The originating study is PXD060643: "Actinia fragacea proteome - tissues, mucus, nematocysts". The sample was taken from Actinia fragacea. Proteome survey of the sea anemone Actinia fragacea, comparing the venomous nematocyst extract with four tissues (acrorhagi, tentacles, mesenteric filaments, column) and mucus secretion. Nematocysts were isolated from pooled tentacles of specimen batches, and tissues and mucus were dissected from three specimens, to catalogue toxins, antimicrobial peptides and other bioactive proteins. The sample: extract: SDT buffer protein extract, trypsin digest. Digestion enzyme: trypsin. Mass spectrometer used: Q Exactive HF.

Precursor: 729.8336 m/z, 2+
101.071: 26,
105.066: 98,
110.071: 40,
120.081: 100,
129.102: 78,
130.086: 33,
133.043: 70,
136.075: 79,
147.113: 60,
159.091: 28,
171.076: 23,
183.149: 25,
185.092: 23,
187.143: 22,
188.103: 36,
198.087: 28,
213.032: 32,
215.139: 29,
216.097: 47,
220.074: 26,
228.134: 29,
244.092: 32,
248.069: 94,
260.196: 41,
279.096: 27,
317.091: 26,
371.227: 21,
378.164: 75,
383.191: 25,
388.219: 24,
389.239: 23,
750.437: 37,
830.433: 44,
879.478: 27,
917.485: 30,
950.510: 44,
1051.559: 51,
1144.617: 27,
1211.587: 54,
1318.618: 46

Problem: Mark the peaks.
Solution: y1 +K at 147.11; y2 +L at 260.20; y3 +E at 389.24; y6 +FTI at 750.44; y7 +E at 879.48; y8 +A at 950.51; y9 +T at 1051.56; y10 +C(+57.02) at 1211.59; b2 +SC(+57.02) at 248.07; y1-H2O at 129.10; y1-NH3 at 130.09; y3-H2O at 371.23; a2 at 220.07; internal EFT at 378.16; immonium F at 120.08; immonium C(cam) at 133.04

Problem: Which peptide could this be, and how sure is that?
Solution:
- SC(+57.02)C(+57.02)TAEFTIELK (prob. 99%)

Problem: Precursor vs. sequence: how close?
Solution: Calculated m/z 729.8338 implies an error of -0.3 ppm.

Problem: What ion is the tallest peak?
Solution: m/z 120.081 is assigned as immonium F, that is, the immonium ion of phenylalanine.

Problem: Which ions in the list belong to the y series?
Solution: y1, y2, y3, y6, y7, y8, y9 and y10.